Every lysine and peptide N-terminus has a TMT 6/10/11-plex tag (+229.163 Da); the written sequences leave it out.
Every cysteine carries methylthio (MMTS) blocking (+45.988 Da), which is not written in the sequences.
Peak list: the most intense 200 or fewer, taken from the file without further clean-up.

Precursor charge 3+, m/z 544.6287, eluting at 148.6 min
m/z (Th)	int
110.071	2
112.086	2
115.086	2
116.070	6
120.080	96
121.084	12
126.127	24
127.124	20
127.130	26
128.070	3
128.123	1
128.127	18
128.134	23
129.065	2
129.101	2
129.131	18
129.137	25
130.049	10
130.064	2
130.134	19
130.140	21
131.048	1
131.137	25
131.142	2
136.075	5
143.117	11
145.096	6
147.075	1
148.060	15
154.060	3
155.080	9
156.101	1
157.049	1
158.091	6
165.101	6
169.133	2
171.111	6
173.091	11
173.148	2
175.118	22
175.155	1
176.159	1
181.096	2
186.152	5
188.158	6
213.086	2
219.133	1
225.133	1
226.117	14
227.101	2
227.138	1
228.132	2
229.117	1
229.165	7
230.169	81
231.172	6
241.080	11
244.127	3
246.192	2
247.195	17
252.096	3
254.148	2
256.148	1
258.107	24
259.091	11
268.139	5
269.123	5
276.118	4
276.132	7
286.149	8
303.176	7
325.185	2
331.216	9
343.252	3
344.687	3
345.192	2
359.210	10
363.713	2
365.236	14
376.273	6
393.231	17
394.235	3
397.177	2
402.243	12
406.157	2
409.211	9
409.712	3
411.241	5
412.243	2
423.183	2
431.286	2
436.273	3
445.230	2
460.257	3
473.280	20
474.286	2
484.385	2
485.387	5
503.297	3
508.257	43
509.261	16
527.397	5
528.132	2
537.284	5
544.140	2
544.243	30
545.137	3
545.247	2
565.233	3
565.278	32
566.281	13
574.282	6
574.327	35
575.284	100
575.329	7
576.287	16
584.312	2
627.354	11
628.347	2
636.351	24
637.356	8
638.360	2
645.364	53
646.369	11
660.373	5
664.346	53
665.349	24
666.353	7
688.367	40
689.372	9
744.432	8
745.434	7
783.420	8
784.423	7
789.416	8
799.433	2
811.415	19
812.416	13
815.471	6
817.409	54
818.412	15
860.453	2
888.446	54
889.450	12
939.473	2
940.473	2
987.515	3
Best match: ETDLEAVATAVQR (confidence 99%)
Mods: only the fixed ones; Theoretical neutral mass: 1630.8729 Da; Precursor mass error: -5.3 ppm; Explained intensity: 54%; Cleavages seen: 12 of 12; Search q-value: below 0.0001; Stretches of unproven order: none
Peak labels: 112.086 [imm R-NH3] | 126.127 [reporter ion] | 127.124 [reporter ion] | 127.130 [reporter ion] | 128.123 [reporter ion] | 128.127 [reporter ion] | 128.134 [reporter ion] | 129.131 [reporter ion] | 129.137 [reporter ion] | 130.134 [reporter ion] | 130.140 [reporter ion] | 131.137 [reporter ion] | 131.142 [reporter ion] | 158.091 [y1-NH3] | 175.118 [y1] | 226.117 [internal ATA-H2O] | 230.169 [intact tag] | 231.172 [intact tag isotope] | 244.127 [internal ATA] | 286.149 [y2-NH3] | 303.176 [y2] | 331.216 [a1] | 359.210 [b1] | 363.713 [y7-H2O^2+] | 402.243 [y3] | 460.257 [b2] | 473.280 [y4] | 474.286 [y4 isotope] | 574.327 [y5] | 575.284 [b3] | 575.329 [y5 isotope] | 576.287 [b3 isotope] | 627.354 [y6-H2O] | 645.364 [y6] | 646.369 [y6 isotope] | 660.373 [a4] | 688.367 [b4] | 689.372 [b4 isotope] | 744.432 [y7] | 745.434 [y7 isotope] | 789.416 [a5] | 815.471 [y8] | 817.409 [b5] | 818.412 [b5 isotope] | 860.453 [a6] | 888.446 [b6] | 889.450 [b6 isotope] | 987.515 [b7]

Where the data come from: Species in the dataset: Mus musculus and Rattus norvegicus. Digestion: trypsin. Spectra were acquired on Q Exactive HF.